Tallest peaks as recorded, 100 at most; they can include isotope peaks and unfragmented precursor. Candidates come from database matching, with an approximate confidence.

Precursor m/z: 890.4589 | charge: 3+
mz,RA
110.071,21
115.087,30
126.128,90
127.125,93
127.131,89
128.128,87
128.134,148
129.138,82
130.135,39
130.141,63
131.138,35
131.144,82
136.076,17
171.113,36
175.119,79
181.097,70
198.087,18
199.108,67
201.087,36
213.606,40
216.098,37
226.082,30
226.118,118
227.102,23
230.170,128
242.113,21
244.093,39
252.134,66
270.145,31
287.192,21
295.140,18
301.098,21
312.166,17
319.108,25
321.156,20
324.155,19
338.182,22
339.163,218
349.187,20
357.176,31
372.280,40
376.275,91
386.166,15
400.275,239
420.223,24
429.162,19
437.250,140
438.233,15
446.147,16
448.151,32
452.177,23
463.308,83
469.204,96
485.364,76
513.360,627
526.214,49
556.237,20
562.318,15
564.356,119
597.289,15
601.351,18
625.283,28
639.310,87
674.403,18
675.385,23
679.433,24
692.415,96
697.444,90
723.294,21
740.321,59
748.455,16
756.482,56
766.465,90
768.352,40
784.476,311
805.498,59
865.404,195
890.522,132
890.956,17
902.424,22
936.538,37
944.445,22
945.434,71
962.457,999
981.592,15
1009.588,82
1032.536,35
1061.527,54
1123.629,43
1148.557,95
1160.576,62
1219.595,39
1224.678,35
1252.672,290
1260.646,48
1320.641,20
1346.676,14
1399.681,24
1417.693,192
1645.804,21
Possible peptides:
1) [TMT6plex]-GLIPSSPQNEPTASVPPESDVYR (99%)
Modifications: a TMT 6/10/11-plex tag on the N-terminus; Theoretical neutral mass: 2668.3547 Da; Precursor error: +0.1 ppm; Matched intensity: 78%; Bonds covered: 19 of 22; Species: Homo sapiens; Precursor neutral mass: 2668.355 Da; Stretches of unproven order: P4-S5, P7-Q8, S19-D20
Peak identities: y8+ (962.457) | b3+ (513.360) | b6+ (784.476) | b10+ (1252.672) | b2+ (400.275) | y7+ (865.404) | y13+ (1417.693) | reporter ion (128.134) | y3+ (437.250) | whole tag (230.170) | internal-PQ (226.118) | internal-PQNE (469.204) | y10+ (1148.557) | reporter ion (127.125) | b5+ (697.444) | b6-H2O+ (766.465) | reporter ion (126.128) | reporter ion (127.131) | reporter ion (128.128) | y5+ (639.310) | b8+ (1009.588) | reporter ion (131.144) | reporter ion (129.138) | y1+ (175.119) | a3+ (485.364) | y8-NH3+ (945.434) | internal-PT-H2O (181.097) | internal-PT (199.108) | internal-PTA-H2O (252.134) | reporter ion (130.141) | a6+ (756.482) | y9+ (1061.527) | internal-PPESD (526.214) | b9+ (1123.629) | a2+ (372.280) | y6+ (768.352) | y11+ (1219.595) | internal-NE (244.093) | reporter ion (130.135) | internal-NE-CO (216.098) | internal-PT-CO (171.113) | reporter ion (131.138) | a10+ (1224.678) | internal-PTA (270.145) | internal-PTAS (357.176) | internal-NE-H2O (226.082) | internal-PPESDV (625.283) | y13-H2O+ (1399.681) | y3-NH3+ (420.223) | b5-H2O+ (679.433) | internal-EP (227.102) | y2+ (338.182) | y8-H2O+ (944.445) | b1+ (287.192) | y2-NH3+ (321.156) | y12+ (1320.641) | internal-PESD (429.162) | internal-PPE (324.155) | immonium Y (136.076) | a8+ (981.592)

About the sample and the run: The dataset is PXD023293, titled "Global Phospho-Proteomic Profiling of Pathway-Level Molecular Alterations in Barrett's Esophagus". The sample is from Homo sapiens. The sample: material: esophageal biopsy; multiplexed: Barrett's esophagus, paired adjacent normal and non-Barrett's control biopsies. The proteins underwent trypsin digestion. Instrument | Q Exactive HF-X. Processing: isotope clusters collapsed and converted to charge 1; other peaks left as measured.